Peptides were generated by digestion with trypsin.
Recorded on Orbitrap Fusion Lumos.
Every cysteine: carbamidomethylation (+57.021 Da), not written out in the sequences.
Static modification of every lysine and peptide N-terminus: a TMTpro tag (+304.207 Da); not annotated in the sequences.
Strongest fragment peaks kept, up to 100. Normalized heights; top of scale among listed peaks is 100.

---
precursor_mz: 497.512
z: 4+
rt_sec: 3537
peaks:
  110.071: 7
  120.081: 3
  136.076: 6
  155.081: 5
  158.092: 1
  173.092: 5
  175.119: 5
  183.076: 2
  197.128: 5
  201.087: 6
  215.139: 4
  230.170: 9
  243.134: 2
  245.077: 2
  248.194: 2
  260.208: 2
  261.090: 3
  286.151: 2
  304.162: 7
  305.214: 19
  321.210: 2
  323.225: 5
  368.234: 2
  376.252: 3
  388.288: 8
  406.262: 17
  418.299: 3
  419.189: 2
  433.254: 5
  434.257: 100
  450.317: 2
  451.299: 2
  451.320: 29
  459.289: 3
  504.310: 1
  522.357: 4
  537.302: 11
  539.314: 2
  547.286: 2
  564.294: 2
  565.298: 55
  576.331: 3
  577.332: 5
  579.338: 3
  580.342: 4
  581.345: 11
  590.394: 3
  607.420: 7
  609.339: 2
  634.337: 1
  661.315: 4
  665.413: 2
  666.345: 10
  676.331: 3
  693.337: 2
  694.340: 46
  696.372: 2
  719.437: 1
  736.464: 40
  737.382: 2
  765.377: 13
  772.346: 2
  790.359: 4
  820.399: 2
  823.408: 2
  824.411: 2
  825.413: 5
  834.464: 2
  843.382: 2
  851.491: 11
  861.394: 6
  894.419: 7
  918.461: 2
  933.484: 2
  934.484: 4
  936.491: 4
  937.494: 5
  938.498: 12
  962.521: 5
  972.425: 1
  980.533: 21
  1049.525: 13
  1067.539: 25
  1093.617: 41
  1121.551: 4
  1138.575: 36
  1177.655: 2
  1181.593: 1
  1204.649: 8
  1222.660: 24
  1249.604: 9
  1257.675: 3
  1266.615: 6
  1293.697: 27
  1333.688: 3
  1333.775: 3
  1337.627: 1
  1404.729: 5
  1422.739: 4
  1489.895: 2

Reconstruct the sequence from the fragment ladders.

With a charge of 4+, the precursor at m/z 497.512 amounts to 1986.019 Da as a neutral molecule.

The y series is read from the C-terminus and starts from water plus a proton (19.018):
y1 451.320: +432.302 = K(+304.21)
y2 607.420: +156.100 = R
y3 736.464: +129.044 = E
y4 851.491: +115.027 = D
y5 980.533: +129.042 = E
y6 1093.617: +113.084 = L/I
y7 1222.660: +129.043 = E
y8 1293.697: +71.037 = A
y9 1422.739: +129.042 = E
Final y -> MH+: 564.29 = a gap (could be E + M, after taking off the terminal +304.21, in either order)

b series (read from the N-terminus; start 1.007, a proton):
b1 434.257: +433.250 = E with the terminal +304.21
b2 565.298: +131.041 = M
b3 694.340: +129.042 = E
b4 765.377: +71.037 = A
b5 894.419: +129.042 = E

The peptide comes out as EMEAELEDERK, calculated mass 1986.023 Da. The steps do not tell L from I, so the letters chosen there are not shown by the ladders.

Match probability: 0.99
Peak identities: 173.092 (int EA-CO), 183.076 (int EA-H2O), 201.087 (int EA), 215.139 (int EL-CO), 243.134 (int EL), 245.077 (int ED), 261.090 (int ME), 286.151 (int ER), 305.214 (intact tag), 406.262 (a1), 434.257 (b1), 451.320 (y1), 537.302 (a2), 547.286 (b2-H2O), 565.298 (b2), 590.394 (y2-NH3), 607.420 (y2), 666.345 (a3), 676.331 (b3-H2O), 694.340 (b3), 719.437 (y3-NH3), 736.464 (y3), 737.382 (a4), 765.377 (b4), 834.464 (y4-NH3), 851.491 (y4), 894.419 (b5), 962.521 (y5-H2O), 980.533 (y5), 1093.617 (y6), 1204.649 (y7-H2O), 1222.660 (y7), 1293.697 (y8), 1404.729 (y9-H2O), 1422.739 (y9)